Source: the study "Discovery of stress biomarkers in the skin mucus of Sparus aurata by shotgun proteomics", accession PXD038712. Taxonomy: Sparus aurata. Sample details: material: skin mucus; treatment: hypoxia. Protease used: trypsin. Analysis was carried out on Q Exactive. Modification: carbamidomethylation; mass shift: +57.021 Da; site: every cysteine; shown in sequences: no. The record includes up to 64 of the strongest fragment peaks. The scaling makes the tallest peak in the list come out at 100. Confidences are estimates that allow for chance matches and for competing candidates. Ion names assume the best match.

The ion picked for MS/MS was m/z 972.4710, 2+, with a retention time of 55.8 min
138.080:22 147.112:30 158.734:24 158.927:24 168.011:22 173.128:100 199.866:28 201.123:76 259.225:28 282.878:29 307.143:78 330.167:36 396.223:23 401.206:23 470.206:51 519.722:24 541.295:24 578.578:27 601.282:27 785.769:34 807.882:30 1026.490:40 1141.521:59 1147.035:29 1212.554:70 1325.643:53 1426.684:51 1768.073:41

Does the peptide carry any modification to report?
Modifications to report: none.

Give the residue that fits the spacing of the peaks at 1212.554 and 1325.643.
Peak-to-peak difference 113.089; matches leucine or isoleucine (L/I), residue mass 113.084.

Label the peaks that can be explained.
y1 +K	147.112
y2 +C	307.143
y3 +Y	470.206
y8	1026.490
y9 +D	1141.521
y10 +A	1212.554
y11 +L	1325.643
y12 +T	1426.684
y14++ +ST	807.882
b2 +SL	201.123
b3 +E	330.167
b6-H2O	601.282
a2	173.128

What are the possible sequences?
SLESTTLADKEGEIYCK
Match confidence: 0.99

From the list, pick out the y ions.
y1, y2, y3, y8, y9, y10, y11, y12 and y14.

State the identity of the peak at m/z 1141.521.
At m/z 1141.521: y9, corresponding to the last 9 residues (DKEGEIYCK), charge 1+.

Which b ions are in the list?
b2 and b3.